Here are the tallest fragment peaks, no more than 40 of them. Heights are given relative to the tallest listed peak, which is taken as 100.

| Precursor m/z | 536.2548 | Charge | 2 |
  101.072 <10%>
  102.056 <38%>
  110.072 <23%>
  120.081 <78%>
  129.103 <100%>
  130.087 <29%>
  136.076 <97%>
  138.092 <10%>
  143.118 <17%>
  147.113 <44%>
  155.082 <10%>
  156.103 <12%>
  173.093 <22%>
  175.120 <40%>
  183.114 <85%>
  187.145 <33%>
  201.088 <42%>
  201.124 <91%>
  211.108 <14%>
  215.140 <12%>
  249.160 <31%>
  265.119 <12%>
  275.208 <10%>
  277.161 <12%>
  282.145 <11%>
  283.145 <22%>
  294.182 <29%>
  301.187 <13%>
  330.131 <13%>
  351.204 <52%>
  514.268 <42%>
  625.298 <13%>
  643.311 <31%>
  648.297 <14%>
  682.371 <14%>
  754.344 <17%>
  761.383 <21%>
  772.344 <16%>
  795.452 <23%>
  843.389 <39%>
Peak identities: 129.103 y1-H2O, 136.076 Imm-Y, 201.124 a2, 120.081 Imm-F, 351.204 y3, 147.113 y1, 201.088 AE internal, 514.268 y4, 843.389 y7, 102.056 a1, 643.311 y5, 130.087 y1-NH3, 294.182 y2, 173.093 AE-CO internal, 754.344 y6-H2O, 211.108 b2-H2O, 330.131 AEE internal, 625.298 y5-H2O, 282.145 b3-H2O
Peptide call: EVAEEYGFK - confident
Modified residues: none; Mass error: +2.8 ppm; Bonds covered: 6 of 8; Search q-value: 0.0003; Taxon: Neurospora crassa; Stretches of unproven order: E1-V2, A3-E4

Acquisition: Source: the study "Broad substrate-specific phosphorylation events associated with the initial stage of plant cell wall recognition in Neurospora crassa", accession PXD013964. Taxon: Neurospora crassa. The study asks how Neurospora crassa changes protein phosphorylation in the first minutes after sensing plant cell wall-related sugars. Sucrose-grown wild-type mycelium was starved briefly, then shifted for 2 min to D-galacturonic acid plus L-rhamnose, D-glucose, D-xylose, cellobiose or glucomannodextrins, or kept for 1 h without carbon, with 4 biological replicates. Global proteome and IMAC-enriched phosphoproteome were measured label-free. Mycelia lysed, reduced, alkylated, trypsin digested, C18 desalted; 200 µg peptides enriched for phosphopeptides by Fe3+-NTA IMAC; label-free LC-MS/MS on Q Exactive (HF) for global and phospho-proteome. Sample details: strain: FGSC 2489; genotype: wild type; medium: Vogel's salts, pre-grown on 2% sucrose; treatment: D-xylose; dose: 2 mM; time: 2 minute. Digestion protease: trypsin.